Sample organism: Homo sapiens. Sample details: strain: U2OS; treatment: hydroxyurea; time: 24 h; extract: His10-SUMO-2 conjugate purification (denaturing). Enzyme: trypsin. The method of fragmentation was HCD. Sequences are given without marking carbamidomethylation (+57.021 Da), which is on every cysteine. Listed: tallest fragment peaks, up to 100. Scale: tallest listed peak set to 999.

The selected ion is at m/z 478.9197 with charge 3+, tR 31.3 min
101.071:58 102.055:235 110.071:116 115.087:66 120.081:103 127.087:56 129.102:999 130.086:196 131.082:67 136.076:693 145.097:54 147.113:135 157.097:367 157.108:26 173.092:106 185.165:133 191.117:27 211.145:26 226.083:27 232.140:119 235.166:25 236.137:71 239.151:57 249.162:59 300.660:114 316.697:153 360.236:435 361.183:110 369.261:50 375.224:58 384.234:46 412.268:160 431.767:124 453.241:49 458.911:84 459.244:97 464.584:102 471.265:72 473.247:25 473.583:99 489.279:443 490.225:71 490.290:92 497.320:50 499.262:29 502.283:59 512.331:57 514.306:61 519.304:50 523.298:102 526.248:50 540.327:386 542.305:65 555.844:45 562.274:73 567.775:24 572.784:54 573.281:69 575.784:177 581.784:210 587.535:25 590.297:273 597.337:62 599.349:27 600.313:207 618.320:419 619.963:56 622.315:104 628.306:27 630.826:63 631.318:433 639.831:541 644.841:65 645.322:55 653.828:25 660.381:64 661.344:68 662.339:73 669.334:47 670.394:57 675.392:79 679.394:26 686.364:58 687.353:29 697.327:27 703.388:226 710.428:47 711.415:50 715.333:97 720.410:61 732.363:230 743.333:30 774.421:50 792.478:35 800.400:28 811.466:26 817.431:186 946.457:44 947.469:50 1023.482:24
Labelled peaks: 101.071 imm. Q, 102.055 imm. E, 129.102 a1, 130.086 y1-17, 136.076 imm. Y, 147.113 y1, 157.097 b1, 236.137 y4-18^2+, 300.660 y5-18^2+, 360.236 y3, 384.234 int VRQ, 412.268 b3, 471.265 y4-18, 473.247 precursor-17^3+, 489.279 y4, 512.331 a4, 523.298 b4-17, 540.327 b4, 562.274 int RQYN, 581.784 y9-17^2+, 590.297 y9^2+, 600.313 y5-18, 618.320 y5, 630.826 y10-18^2+, 631.318 y10-17^2+, 639.831 y10^2+, 675.392 a5, 686.364 b5-17, 703.388 b5, 715.333 y6-17, 732.363 y6, 800.400 b6-17, 817.431 b6, 1023.482 y8
Best match: [+43.0058]-LVRQYNEEGRK (almost certain)
Formula: C60H99N21O20 | Error: -0.2 ppm | Bonds covered: 9 of 10 | From protein: Heterogeneous nuclear ribonucleoprotein U-like protein 1 (HNRNPUL1, Q9BUJ2) | Species: Homo sapiens | Order not shown by the fragments: G9-R10